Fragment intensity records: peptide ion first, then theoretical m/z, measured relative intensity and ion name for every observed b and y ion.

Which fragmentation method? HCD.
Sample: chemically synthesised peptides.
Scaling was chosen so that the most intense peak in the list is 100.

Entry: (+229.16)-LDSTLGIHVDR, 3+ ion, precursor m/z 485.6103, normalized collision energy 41
175.119	100	y1
263.640	74	y4^2
290.146	22	y2
320.182	2	y5^2
343.254	37	b1
348.693	3	y6^2
389.214	70	y3
458.281	80	b2
526.273	77	y4
545.313	69	b3
639.357	12	y5
646.361	85	b4
696.379	52	y6
759.445	19	b5
809.463	12	y7
816.466	58	b6
929.551	2	b7
997.543	2	y9
1112.569	2	y10

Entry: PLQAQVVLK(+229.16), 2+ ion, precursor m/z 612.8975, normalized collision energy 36
211.144	28	b2
339.203	62	b3
376.276	65	y1
410.240	20	b4
489.360	78	y2
507.829	1	y7^2
538.298	18	b5
588.428	100	y3
637.367	13	b6
687.497	70	y4
736.435	4	b7
815.555	44	y5
886.592	57	y6
1014.651	16	y7
1127.735	2	y8

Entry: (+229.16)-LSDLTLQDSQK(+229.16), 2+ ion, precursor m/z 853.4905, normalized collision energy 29
343.254	25	b1
376.276	17	y1
430.286	9	b2
504.334	5	y2
545.313	92	b3
591.366	100	y3
658.397	18	b4
706.393	18	y4
759.445	19	b5
834.452	28	y5
872.529	18	b6
947.536	20	y6
1000.588	15	b7
1048.584	24	y7
1115.615	84	b8
1161.668	60	y8
1276.695	9	y9
1330.705	9	b10
1363.727	35	y10

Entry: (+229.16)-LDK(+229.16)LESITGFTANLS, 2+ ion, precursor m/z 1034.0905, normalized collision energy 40
219.134	5	y2
343.254	14	b1
458.281	44	b2
629.395	42	b7^2
679.918	51	b8^2
708.429	100	b9^2
781.963	34	b10^2
815.539	12	b3
832.487	15	b11^2
868.006	4	b12^2
925.027	4	b13^2
928.623	11	b4
1057.666	20	b5
1144.698	14	b6
1257.782	7	b7
1358.830	2	b8
1415.851	4	b9

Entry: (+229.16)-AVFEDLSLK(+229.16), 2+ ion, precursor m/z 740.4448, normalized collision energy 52
301.207	100	b1
376.276	17	y1
400.276	32	b2
489.360	4	y2
547.344	7	b3
576.392	3	y3
676.387	4	b4
689.476	2	y4
791.414	14	b5